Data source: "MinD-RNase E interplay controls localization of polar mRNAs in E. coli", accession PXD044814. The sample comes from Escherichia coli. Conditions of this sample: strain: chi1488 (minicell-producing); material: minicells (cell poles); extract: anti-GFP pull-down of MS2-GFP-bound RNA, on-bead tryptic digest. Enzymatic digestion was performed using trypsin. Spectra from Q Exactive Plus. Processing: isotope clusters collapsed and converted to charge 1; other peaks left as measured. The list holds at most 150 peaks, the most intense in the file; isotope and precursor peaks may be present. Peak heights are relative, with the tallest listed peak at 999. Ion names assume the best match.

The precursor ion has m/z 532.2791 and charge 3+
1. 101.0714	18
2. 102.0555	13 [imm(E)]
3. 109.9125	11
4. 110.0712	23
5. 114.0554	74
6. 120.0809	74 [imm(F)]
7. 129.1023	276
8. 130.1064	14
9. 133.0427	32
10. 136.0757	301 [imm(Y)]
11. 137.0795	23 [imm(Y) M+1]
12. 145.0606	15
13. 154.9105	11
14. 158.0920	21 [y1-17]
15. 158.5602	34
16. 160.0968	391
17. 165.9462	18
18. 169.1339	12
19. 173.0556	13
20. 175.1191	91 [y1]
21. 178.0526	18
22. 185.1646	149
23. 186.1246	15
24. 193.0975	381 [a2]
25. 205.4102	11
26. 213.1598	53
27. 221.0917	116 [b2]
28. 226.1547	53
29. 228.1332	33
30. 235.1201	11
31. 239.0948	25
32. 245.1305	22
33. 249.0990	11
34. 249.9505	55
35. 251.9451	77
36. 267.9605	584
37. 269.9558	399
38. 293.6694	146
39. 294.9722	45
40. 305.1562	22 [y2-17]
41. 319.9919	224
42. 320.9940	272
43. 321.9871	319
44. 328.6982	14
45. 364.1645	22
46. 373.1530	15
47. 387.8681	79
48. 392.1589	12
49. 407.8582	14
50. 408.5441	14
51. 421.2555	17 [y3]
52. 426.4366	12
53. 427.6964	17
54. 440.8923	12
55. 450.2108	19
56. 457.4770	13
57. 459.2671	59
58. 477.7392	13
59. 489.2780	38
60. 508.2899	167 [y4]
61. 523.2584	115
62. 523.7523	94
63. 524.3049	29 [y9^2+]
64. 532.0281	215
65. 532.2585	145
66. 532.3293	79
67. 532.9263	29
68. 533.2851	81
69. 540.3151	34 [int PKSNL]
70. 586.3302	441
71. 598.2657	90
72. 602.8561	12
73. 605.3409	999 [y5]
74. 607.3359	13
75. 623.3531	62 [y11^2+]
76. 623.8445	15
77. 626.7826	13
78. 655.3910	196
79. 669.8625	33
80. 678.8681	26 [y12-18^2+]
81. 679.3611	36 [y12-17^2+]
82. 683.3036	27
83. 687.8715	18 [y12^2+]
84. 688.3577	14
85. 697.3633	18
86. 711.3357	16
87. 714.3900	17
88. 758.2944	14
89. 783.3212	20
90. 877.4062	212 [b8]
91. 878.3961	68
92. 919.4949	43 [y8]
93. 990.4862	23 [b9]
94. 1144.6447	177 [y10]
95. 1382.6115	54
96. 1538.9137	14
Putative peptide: GYETPKSNLPSVFR
Posterior probability: 99%
Could also be: none found
Mods: none
Elemental formula: C72H111N19O22
Calculated mass: 1593.8151 Da
Error: +0.2 ppm
Bonds covered: 10 of 13
Observed mass: 1593.815 Da